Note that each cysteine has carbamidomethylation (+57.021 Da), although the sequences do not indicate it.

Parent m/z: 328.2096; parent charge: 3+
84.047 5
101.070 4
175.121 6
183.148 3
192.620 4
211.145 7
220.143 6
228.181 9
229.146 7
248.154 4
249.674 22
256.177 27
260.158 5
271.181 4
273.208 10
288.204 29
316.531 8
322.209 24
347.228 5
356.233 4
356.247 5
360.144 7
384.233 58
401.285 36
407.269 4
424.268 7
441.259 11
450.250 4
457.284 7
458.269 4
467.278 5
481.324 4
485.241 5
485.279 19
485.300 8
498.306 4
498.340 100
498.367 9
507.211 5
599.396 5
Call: RVQTPLLR
Match confidence: 0.99
Close rivals: none in contention
Modified residues: none
Error: -1.4 ppm
Bond coverage: 6 of 7
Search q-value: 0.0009
Taxon: Homo sapiens
Annotated peaks:
84.047 5 none
101.070 4 immonium Q
175.121 6 y1
183.148 3 internal PL-CO
192.620 4 b3^2
211.145 7 internal PL
220.143 6 none
228.181 9 a2
229.146 7 none
248.154 4 none
249.674 22 y4^2
256.177 27 b2
260.158 5 none
271.181 4 y2-NH3
273.208 10 none
288.204 29 y2
316.531 8 none
322.209 24 precursor-H2O^3
347.228 5 none
356.233 4 none
356.247 5 a3
360.144 7 none
384.233 58 b3
401.285 36 y3
407.269 4 none
424.268 7 none
441.259 11 none
450.250 4 none
457.284 7 a4
458.269 4 none
467.278 5 b4-H2O
481.324 4 none
485.241 5 none
485.279 19 b4
485.300 8 none
498.306 4 none
498.340 100 y4
498.367 9 none
507.211 5 none
599.396 5 y5

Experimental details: The sample derives from Homo sapiens. The protease used was trypsin. Acquired on TripleTOF 5600.